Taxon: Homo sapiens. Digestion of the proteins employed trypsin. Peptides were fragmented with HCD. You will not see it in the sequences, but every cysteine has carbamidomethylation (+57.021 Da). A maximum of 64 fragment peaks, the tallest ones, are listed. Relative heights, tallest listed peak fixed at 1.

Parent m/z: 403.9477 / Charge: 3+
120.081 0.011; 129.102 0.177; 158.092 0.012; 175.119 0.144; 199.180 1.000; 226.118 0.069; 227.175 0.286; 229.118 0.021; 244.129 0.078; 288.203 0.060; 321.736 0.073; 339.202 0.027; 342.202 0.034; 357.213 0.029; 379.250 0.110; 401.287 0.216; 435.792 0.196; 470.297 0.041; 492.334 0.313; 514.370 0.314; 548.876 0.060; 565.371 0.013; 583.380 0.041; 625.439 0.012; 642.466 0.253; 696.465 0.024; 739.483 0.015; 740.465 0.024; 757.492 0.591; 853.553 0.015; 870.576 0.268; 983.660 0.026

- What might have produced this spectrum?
  LILLDKLLIR [secure, 99%]

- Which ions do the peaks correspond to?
  175.12 y1, 288.20 y2, 401.29 y3, 514.37 y4, 642.47 y5, 321.74 y5 2+, 757.49 y6, 379.25 y6 2+, 870.58 y7, 435.79 y7 2+, 983.66 y8, 492.33 y8 2+, 548.88 y9 2+, 227.18 b2, 696.47 b6, 158.09 y1-NH3, 625.44 y5-NH3, 739.48 y6-H2O, 740.47 y6-NH3, 853.55 y7-NH3, 199.18 a2, 229.12 LD internal, 244.13 DK internal, 342.20 LLD internal, 357.21 LDK internal, 470.30 LLDK internal

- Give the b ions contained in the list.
  b2 and b6.